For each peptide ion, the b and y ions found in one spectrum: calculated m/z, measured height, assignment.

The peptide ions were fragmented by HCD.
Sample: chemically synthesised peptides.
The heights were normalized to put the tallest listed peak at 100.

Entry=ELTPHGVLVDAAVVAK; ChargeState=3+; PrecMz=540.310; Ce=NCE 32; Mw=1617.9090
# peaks
147.113=9 y1,
218.150=20 y2,
243.134=6 b2,
317.218=28 y3,
337.198=2 y7(2+),
386.732=1 y8(2+),
416.287=21 y4,
487.324=29 y5,
558.361=34 y6,
589.848=26 y12(2+),
635.315=2 b6,
638.375=6 y13(2+),
673.388=100 y7,
688.898=5 y14(2+),
734.383=6 b7,
772.456=24 y8,
847.467=9 b8,
885.540=7 y9,
984.609=2 y10,
1041.630=5 y11,
1061.563=2 b10,
1178.689=1 y12

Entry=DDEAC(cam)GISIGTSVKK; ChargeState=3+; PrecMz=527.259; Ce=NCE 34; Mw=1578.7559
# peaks
147.113=39 y1,
231.061=63 b2,
275.208=17 y2,
281.682=3 y5(2+),
310.192=3 y6(2+),
360.104=25 b3,
366.734=4 y7(2+),
374.276=4 y3,
410.250=10 y8(2+),
431.141=8 b4,
461.308=10 y4,
495.303=15 y10(2+),
562.356=11 y5,
575.318=40 y11(2+),
591.172=3 b5,
610.837=26 y12(2+),
619.377=97 y6,
648.193=4 b6,
675.358=14 y13(2+),
732.461=24 y7,
819.493=100 y8,
932.578=12 y9,
989.599=35 y10,
1149.630=5 y11

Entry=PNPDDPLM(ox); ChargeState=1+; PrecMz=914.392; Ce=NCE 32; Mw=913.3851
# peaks
166.053=20 y1,
212.103=50 b2,
279.137=14 y2,
309.156=3 b3,
376.190=100 y3,
424.183=7 b4,
491.217=18 y4,
539.210=45 b5,
703.297=54 y6,
749.346=7 b7

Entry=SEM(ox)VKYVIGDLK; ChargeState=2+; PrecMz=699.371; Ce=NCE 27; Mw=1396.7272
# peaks
147.113=30 y1,
217.082=12 b2,
260.197=100 y2,
364.117=36 b3,
375.224=5 y3,
432.245=27 y4,
463.186=18 b4,
468.282=2 y8(2+),
517.816=2 y9(2+),
545.329=18 y5,
569.776=8 b10(2+),
591.334=47 y10(2+),
644.398=15 y6,
655.855=6 y11(2+),
754.344=13 b6,
807.461=45 y7,
853.412=15 b7,
935.556=34 y8,
966.496=13 b8,
1023.518=2 b9,
1034.625=19 y9,
1138.545=46 b10,
1181.660=5 y10,
1251.629=8 b11